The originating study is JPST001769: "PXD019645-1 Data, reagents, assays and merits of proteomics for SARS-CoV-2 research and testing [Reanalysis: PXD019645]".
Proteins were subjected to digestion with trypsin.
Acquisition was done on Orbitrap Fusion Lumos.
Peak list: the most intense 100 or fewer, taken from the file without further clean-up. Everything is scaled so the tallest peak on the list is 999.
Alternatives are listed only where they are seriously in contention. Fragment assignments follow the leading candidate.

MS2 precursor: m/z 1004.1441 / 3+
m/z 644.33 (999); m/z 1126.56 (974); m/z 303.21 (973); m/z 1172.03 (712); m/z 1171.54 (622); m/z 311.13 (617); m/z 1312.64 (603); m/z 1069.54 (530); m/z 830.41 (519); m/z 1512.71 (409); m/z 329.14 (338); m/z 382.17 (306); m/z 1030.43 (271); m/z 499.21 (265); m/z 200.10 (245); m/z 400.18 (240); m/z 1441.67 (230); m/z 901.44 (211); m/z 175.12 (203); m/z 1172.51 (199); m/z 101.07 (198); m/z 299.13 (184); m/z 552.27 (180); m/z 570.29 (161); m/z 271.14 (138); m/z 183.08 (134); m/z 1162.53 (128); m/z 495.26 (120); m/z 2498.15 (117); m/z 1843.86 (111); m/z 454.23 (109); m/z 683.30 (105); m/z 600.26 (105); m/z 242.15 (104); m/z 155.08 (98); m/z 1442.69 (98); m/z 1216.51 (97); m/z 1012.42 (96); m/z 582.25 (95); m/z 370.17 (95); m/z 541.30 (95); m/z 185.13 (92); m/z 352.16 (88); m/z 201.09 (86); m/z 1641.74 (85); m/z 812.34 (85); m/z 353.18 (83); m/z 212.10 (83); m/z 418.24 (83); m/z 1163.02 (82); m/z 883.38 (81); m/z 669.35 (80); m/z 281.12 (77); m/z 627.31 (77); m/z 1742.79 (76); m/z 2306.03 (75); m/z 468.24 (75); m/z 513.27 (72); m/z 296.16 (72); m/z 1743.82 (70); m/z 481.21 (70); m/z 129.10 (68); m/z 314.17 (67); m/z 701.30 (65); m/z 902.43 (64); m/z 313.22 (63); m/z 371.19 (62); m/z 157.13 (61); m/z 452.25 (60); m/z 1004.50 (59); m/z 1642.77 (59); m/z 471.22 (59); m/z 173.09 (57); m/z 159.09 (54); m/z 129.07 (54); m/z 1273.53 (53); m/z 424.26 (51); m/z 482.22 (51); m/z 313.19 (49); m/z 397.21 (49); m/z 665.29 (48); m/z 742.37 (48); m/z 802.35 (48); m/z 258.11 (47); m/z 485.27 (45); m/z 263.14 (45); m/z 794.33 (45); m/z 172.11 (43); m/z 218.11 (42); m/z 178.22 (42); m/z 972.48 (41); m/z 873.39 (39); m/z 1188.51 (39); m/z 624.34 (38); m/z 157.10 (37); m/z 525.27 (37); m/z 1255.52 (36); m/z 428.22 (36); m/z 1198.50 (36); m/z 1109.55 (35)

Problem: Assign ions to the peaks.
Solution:
y(1) +R 175.12
y(2) +K 303.21
y(3) +D 418.24
y(5) +PE 644.33
y(6) +W 830.41
y(7) +A 901.44
y(8) +A 972.48
y(9) +P 1069.54
y(10) +G 1126.56
y(11) +W 1312.64
y(12) +E 1441.67
y(13) +A 1512.71
y(14) +E 1641.74
y(15) +T 1742.79
y(16) +T 1843.86
y(22)++ 1171.54
y(24) +GV 2498.15
b(2) +EA 201.09
b(3) +Q 329.14
b(4) +A 400.18
b(5) +L 513.27
b(6) +G 570.29
b(7) +V 669.35
y(5)-NH3 627.31
y(10)-NH3 1109.55
y(22)-H2O++ 1162.53
y(22)-NH3++ 1163.02
b(2)-H2O 183.08
b(3)-H2O 311.13
b(4)-H2O 382.17
b(5)-H2O 495.26
b(6)-H2O 552.27
a(2) 173.09
a(5) 485.27
internal GV-CO 129.10
internal PG 155.08
internal GV 157.10
internal AL-CO 157.13
internal AQ-CO 172.11
internal AL 185.13
internal AQ 200.10
internal PGG 212.10
internal ALG 242.15
internal AQA 271.14
internal PGGS 299.13
internal QAL 313.19
internal PGGSA 370.17
internal PGGSAE 499.21
imm Q 101.07
imm W 159.09

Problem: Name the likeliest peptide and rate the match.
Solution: EAQALGVPGGSAETTEAEWGPAAWPEDKR (high)

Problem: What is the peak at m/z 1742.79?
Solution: The ion at m/z 1742.79 is y(15), corresponding to the last 15 residues (TEAEWGPAAWPEDKR), charge 1+.

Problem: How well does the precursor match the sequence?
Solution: With a calculated m/z of 1004.1441, the error comes to 0.0 ppm.

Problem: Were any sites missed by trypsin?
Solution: Yes, 1; the enzyme did not cut after K28.

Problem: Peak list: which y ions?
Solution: y1, y2, y3, y5, y6, y7, y8, y9, y10, y11, y12, y13, y14, y15, y16, y22 and y24.